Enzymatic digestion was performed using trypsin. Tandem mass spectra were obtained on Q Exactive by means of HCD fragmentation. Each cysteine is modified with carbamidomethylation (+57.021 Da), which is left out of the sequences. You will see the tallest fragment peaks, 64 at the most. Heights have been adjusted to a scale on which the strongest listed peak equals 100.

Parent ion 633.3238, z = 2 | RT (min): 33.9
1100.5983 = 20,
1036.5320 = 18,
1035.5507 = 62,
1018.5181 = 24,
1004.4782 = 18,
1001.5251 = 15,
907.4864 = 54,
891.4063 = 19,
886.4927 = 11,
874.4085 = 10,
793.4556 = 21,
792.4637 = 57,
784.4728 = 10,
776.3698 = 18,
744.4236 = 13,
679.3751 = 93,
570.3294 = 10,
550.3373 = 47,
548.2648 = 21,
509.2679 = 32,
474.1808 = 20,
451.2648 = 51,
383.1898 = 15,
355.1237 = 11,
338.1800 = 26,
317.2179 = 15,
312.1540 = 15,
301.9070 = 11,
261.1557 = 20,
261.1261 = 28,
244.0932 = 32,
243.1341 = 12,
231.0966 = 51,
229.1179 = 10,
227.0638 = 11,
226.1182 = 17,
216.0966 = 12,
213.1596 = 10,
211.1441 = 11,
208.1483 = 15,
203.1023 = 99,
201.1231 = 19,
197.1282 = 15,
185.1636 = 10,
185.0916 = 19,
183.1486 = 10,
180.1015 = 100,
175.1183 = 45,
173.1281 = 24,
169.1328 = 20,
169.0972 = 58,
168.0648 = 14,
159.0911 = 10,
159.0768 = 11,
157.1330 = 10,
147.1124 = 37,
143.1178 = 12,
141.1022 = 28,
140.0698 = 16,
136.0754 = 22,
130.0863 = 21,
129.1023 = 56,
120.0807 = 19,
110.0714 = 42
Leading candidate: TEQDIEVLYR - 0.99
Molecular formula: C55H88N14O20
Cleavages seen: 8 of 9
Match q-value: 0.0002
Measured neutral mass: 1264.633 Da
Residues the ladder does not order: T1-E2
Peak identities: 203.1023 is a2; 679.3751 is y5; 1035.5507 is y8; 792.4637 is y6; 907.4864 is y7; 451.2648 is y3; 231.0966 is b2; 550.3373 is y4; 175.1183 is y1; 244.0932 is int(QD); 509.2679 is y8-H2O 2+; 338.1800 is y2; 1018.5181 is y8-NH3; 136.0754 is imm(Y); 474.1808 is b4; 201.1231 is int(DI-CO); 216.0966 is int(QD-CO); 243.1341 is int(IE); 229.1179 is int(DI); 213.1596 is int(VL); 185.1636 is int(VL-CO)